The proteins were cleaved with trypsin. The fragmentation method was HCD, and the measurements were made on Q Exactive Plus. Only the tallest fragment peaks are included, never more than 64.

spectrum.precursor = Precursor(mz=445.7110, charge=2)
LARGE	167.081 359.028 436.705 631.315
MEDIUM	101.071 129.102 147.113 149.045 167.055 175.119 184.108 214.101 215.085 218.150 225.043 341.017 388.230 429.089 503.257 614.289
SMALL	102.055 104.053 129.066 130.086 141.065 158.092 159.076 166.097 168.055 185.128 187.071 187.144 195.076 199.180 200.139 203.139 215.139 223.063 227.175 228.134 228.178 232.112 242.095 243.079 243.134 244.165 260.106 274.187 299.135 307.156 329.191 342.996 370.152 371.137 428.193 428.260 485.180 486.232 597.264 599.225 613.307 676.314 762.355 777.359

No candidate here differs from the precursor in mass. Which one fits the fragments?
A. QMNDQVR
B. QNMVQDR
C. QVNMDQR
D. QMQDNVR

Answer: D
The counts of b and y ions that match are 5 for A, 2 for B, 3 for C and 7 for D.

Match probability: 99%
Fragment ions:
m/z 175.12: y1
m/z 274.19: y2
m/z 388.23: y3
m/z 503.26: y4
m/z 631.32: y5
m/z 762.36: y6
m/z 260.11: b2
m/z 158.09: y1-NH3
m/z 486.23: y4-NH3
m/z 613.31: y5-H2O
m/z 614.29: y5-NH3
m/z 307.16: y5-H2O++
m/z 242.10: b2-H2O
m/z 243.08: b2-NH3
m/z 370.15: b3-H2O
m/z 371.14: b3-NH3
m/z 485.18: b4-H2O
m/z 599.23: b5-H2O
m/z 101.07: a1
m/z 232.11: a2
m/z 436.71: precursor-H2O++
m/z 104.05: M immonium